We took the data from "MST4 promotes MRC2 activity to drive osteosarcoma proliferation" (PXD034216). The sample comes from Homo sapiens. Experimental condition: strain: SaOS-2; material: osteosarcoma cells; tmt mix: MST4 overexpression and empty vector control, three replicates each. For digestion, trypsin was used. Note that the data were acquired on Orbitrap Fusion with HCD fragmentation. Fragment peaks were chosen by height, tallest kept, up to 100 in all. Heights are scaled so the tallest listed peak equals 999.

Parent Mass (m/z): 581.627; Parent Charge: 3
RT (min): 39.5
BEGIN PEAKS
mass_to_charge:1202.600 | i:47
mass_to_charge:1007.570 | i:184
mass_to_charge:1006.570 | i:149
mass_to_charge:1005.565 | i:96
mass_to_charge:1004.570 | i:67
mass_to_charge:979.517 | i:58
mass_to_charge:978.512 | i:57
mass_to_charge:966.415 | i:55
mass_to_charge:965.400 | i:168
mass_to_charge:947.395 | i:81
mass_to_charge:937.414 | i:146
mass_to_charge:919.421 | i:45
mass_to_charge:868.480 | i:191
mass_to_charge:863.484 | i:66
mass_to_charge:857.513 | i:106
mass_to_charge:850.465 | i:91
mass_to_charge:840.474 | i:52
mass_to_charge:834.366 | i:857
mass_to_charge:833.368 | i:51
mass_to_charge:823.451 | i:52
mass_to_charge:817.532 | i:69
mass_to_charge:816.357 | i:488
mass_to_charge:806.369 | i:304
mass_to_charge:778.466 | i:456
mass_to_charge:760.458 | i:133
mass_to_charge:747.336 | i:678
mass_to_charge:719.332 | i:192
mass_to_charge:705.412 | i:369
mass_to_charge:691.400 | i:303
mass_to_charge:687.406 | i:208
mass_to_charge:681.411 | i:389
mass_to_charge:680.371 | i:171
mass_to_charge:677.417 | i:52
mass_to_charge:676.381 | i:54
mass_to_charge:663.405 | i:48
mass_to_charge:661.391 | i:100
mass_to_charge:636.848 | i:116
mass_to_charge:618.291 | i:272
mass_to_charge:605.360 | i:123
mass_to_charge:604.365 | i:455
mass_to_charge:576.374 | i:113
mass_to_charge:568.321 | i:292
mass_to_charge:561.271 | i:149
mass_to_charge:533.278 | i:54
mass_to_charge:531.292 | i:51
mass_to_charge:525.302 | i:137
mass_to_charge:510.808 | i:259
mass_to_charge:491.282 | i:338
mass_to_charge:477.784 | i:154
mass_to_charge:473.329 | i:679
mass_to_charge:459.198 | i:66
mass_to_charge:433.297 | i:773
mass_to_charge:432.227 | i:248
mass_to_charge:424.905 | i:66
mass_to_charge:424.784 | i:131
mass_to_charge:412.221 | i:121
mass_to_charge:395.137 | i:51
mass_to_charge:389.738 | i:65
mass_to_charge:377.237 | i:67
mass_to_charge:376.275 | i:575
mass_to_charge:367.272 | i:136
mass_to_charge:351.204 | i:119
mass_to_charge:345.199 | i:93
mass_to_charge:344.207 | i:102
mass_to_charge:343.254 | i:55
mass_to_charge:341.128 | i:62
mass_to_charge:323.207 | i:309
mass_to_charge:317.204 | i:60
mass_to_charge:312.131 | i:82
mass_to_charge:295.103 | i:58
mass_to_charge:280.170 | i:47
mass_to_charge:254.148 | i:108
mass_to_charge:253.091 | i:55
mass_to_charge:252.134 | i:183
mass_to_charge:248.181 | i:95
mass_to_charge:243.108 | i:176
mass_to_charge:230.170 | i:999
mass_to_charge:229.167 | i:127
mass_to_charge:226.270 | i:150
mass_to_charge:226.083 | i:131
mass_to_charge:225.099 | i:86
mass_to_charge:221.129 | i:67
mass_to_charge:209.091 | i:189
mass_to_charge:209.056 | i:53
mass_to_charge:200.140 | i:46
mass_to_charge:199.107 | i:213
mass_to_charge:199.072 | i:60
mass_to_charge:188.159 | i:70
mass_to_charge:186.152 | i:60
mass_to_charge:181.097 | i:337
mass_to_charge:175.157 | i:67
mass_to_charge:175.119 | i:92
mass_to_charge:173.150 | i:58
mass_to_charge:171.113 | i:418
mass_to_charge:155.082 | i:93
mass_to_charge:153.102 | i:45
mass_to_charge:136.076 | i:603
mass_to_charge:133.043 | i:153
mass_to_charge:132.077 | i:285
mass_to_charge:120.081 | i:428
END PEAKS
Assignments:
  376.275 y1
  433.297 y2
  681.411 y4
  778.466 y5
  389.738 y5^2
  317.204 b1
  432.227 b2
  561.271 b3
  618.291 b4
  747.336 b5
  834.366 b6
  965.400 b7
  663.405 y4-18
  760.458 y5-18
  979.517 y7-17
  816.357 b6-18
  947.395 b7-18
  533.278 a3
  806.369 a6
  937.414 a7
  120.081 immonium F
  230.170 whole tag
Plausible peptides:
#1 (+229.16)-SDEGESMPTFGK(+229.16) | 0.99
PTMs: a TMT 6/10/11-plex tag on the N-terminus and a TMT 6/10/11-plex tag on K12
Theoretical neutral mass: 1741.8598 Da
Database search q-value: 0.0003